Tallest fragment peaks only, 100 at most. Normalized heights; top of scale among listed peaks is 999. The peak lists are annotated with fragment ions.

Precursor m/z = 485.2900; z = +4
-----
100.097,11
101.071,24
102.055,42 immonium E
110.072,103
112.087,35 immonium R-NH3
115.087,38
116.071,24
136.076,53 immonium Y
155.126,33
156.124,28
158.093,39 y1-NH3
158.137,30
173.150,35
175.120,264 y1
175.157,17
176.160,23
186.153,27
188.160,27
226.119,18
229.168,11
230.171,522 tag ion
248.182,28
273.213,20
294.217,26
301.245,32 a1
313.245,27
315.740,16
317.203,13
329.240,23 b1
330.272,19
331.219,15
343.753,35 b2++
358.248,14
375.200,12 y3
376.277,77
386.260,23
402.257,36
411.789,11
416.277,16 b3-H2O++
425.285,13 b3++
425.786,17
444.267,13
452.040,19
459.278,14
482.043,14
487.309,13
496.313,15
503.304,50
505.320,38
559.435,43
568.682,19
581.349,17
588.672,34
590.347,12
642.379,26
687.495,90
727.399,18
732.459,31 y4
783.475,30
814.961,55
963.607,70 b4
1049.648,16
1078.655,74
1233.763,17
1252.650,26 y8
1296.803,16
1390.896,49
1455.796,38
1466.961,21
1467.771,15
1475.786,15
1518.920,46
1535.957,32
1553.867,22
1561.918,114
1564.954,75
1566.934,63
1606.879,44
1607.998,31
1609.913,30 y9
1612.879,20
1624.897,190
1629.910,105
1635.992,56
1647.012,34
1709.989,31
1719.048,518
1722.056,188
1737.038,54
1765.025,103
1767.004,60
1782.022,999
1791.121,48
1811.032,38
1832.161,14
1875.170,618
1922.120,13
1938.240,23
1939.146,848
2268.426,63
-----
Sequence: [+229.1629]-VK[+229.1629]YNNEK[+229.1629]AER (prob. 0.90)
Formula: C77[13C]12H147N20[15N]3O24
Calculated mass: 1937.1303 Da
Share of listed intensity explained: 17%
Backbone bonds with an ion: 7 of 9
Source protein: Interferon-induced, double-stranded RNA-activated protein kinase (EIF2AK2, P19525)
Protein positions: 298-307
Taxon: Homo sapiens

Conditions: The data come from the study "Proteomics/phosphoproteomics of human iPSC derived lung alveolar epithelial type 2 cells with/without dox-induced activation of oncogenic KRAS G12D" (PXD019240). Source species: Homo sapiens. Sample conditions: strain: iPSC line with NKX2-1 GFP and SFTPC tdTomato reporters; material: iPSC-derived alveolar epithelial type 2 cells; genotype: doxycycline-inducible KRAS G12D in AAVS1; extract: whole proteome; tmt mix: doxycycline vs vehicle. The sample was digested using trypsin. Tandem mass spectra were obtained on Q Exactive HF-X. Where isotope peaks gave a fragment's charge, it was converted to its singly charged m/z.